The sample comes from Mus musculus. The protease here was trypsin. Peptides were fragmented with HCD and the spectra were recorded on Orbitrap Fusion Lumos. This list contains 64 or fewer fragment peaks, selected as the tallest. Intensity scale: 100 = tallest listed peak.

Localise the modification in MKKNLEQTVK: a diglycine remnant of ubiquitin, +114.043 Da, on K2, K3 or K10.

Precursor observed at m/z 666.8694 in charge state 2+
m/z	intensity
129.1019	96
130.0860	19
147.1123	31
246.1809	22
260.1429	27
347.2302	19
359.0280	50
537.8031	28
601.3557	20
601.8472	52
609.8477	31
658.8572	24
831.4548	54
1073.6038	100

The modified residue is K3: MKK[GG]NLEQTVK. For b2 at 260.1429 and y8 at 1073.6038, K3 gives a match and placement on K2 gives none. The ions y1 at 147.1123, y2 at 246.1809 and y3 at 347.2302 fit K3 and not K10.

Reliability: 0.99
Assigned peaks:
y1-H2O: 129.1019
y1-NH3: 130.0860
y1: 147.1123
y2: 246.1809
b2: 260.1429
y3: 347.2302
y9(2+): 601.3557
y7: 831.4548
y8: 1073.6038